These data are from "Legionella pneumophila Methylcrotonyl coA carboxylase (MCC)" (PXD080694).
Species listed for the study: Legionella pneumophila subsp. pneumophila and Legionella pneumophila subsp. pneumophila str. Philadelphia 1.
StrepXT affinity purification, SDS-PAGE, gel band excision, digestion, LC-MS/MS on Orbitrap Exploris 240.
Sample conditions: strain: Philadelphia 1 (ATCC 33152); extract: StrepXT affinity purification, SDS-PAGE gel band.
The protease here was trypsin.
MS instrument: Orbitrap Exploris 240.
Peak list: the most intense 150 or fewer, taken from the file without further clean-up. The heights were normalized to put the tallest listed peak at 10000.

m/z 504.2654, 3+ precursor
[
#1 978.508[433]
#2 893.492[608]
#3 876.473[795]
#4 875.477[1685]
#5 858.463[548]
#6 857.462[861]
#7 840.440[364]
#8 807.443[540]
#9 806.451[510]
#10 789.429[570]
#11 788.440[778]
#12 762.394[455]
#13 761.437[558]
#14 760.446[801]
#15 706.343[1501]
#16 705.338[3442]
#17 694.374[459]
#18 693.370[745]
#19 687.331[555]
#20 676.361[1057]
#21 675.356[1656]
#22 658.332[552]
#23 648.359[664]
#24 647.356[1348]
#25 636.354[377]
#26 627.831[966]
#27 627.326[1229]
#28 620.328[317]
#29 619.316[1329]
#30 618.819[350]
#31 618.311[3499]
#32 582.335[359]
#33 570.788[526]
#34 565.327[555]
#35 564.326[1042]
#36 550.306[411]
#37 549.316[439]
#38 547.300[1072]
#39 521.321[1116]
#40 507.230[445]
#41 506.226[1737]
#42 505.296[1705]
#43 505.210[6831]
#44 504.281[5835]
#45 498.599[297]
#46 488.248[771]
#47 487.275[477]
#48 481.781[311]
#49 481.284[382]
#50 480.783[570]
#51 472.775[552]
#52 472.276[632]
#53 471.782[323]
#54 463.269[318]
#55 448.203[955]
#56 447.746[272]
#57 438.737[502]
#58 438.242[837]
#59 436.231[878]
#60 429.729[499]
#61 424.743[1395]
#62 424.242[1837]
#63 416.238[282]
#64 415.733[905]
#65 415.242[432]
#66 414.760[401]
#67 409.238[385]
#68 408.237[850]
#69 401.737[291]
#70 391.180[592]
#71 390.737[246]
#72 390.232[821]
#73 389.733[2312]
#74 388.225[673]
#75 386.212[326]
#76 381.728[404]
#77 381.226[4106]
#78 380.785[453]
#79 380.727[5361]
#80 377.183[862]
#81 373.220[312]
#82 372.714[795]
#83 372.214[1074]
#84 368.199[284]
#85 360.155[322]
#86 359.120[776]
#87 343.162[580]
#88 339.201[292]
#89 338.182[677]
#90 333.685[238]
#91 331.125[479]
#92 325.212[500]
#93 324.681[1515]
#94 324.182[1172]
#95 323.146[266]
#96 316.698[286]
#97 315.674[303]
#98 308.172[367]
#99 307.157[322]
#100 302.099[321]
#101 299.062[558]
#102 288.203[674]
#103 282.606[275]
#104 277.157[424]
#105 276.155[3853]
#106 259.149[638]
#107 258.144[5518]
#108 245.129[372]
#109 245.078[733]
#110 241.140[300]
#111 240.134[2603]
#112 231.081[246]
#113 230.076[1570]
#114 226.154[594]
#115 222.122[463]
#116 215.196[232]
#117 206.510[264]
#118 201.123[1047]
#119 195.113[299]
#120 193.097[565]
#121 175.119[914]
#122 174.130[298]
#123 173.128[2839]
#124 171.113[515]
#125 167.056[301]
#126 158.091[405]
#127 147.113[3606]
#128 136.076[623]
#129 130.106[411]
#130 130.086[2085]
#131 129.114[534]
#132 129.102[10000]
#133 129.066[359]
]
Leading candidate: EKIH(cam)QISLGGDEK (more likely than not, 75%)
What each peak is:
* 147.113 = y(1)
* 276.155 = y(2)
* 391.180 = y(3)
* 448.203 = y(4)
* 618.311 = y(6)
* 705.338 = y(7)
* 570.788 = y(10) 2+
* 627.326 = y(11) 2+
* 258.144 = b(2)
* 693.370 = b(5)
* 806.451 = b(6)
* 893.492 = b(7)
* 129.102 = y(1)-H2O
* 130.086 = y(1)-NH3
* 687.331 = y(7)-H2O
* 240.134 = b(2)-H2O
* 547.300 = b(4)-H2O
* 675.356 = b(5)-H2O
* 338.182 = b(5)-H2O 2+
* 788.440 = b(6)-H2O
* 789.429 = b(6)-NH3
* 875.477 = b(7)-H2O
* 438.242 = b(7)-H2O 2+
* 438.737 = b(7)-NH3 2+
* 498.599 = p-NH3 3+
* 230.076 = int. GGD
* 302.099 = int. GDE
* 343.162 = int. LGGD
* 359.120 = int. GGDE
* 436.231 = int. IH(cam)Q
* 549.316 = int. IH(cam)QI
* 564.326 = int. KIH(cam)Q
* 130.106 = y(1)-H2O isotope
* 231.081 = int. GGD isotope
* 241.140 = b(2)-H2O isotope
* 259.149 = b(2) isotope
* 277.157 = y(2) isotope
* 565.327 = int. KIH(cam)Q isotope
* 619.316 = y(6) isotope
* 627.831 = y(11) 2+ isotope
* 676.361 = b(5)-H2O isotope
* 694.374 = b(5) isotope
* 706.343 = y(7) isotope